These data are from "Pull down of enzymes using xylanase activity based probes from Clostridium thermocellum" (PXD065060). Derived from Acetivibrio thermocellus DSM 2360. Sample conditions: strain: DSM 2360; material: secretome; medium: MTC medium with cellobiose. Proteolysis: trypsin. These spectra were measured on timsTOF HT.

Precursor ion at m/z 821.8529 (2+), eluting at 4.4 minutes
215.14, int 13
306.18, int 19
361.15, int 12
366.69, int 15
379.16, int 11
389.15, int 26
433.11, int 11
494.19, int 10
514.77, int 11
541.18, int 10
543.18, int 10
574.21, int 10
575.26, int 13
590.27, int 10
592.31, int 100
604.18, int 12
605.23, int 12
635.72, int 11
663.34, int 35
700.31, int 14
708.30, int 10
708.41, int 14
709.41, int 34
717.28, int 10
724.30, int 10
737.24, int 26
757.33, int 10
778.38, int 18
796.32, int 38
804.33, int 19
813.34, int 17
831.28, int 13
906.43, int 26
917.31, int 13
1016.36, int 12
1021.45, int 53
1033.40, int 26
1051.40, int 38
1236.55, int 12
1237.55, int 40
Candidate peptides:
1) ENYSQDENAPW(kyn)ASK, 75%
Precursor neutral mass: 1641.691 Da
What each peak is:
  592.31 y5
  663.34 y6 +A
  906.43 y8 +EN
  1021.45 y9 +D
  575.26 y10++ +Q
  1236.55 y11 +S
  700.31 y12++ +Y
  757.33 y13++ +N
  494.19 b4
  1051.40 b9
  389.15 b3-H2O
  379.16 a3
  813.34 p-NH3++